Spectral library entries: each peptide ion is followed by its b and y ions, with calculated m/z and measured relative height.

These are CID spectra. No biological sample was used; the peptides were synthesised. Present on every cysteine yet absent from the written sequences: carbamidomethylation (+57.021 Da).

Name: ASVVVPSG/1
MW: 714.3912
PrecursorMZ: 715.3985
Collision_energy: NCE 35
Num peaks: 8
258.145 3 b3
260.124 9 y3
357.213 23 b4
359.193 6 y4
456.282 100 b5
458.261 3 y5
553.334 3 b6
640.366 4 b7

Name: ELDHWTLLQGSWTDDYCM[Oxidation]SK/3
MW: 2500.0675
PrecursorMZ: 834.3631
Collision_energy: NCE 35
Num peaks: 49
341.153 3 b5++
352.641 1 y5++
358.161 3 b3
381.180 5 y3
391.677 3 b6++
448.219 1 b7++
467.668 1 y7++
495.220 6 b4
504.761 12 b8++
518.192 5 y8++
541.211 27 y4
568.790 12 b9++
597.301 14 b10++
611.231 29 y9++
640.817 29 b11++
654.747 10 y10++
681.299 4 b5
683.258 23 y11++
704.274 39 y5
733.857 31 b12++
747.287 42 y12++
782.347 14 b6
784.381 31 b13++
803.829 21 y13++
819.301 45 y6
841.894 1 b14++
860.371 8 y14++
895.431 17 b7
899.408 19 b15++
910.895 5 y15++
934.328 62 y7
980.939 8 b16++
1003.935 6 y16++
1008.515 34 b8
1035.376 100 y8
1060.955 12 b17++
1072.464 4 y17++
1129.978 5 y18++
1134.472 16 b18++
1136.573 27 b9
1177.988 17 b19++
1186.520 6 y19++
1193.595 16 b10
1221.455 29 y9
1280.627 14 b11
1308.487 9 y10
1365.509 19 y11
1466.706 1 b12
1493.567 1 y12

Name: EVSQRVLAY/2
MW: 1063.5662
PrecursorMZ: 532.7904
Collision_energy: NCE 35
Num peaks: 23
182.081 65 y1
229.118 24 b2
253.118 91 y2
300.659 5 b5++
311.190 2 y5++
316.150 2 b3
350.193 2 b6++
366.202 15 y3
375.219 7 y6++
406.735 8 b7++
418.735 28 y7++
442.253 74 b8++
444.209 8 b4
465.271 20 y4
468.269 20 y8++
600.310 10 b5
621.372 13 y5
699.378 24 b6
749.430 11 y6
812.462 100 b7
836.462 60 y7
883.500 70 b8
935.531 15 y8

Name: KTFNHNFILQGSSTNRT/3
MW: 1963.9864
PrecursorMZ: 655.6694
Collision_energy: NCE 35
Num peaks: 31
371.685 3 b6++
390.210 7 y3
425.704 8 y8++
445.219 22 b7++
482.246 14 y9++
491.261 15 b4
501.761 69 b8++
538.788 3 y10++
558.303 52 b9++
578.289 24 y5
612.323 5 y11++
622.333 66 b10++
628.320 8 b5
665.321 24 y6
669.344 2 y12++
694.359 14 b12++
722.343 100 y7
737.873 19 y13++
742.363 3 b6
788.399 6 b14++
794.895 2 y14++
845.421 3 b15++
850.401 51 y8
868.429 4 y15++
889.432 6 b7
918.953 16 y16++
923.471 12 b16++
963.485 30 y9
1002.516 17 b8
1076.569 4 y10
1115.600 13 b9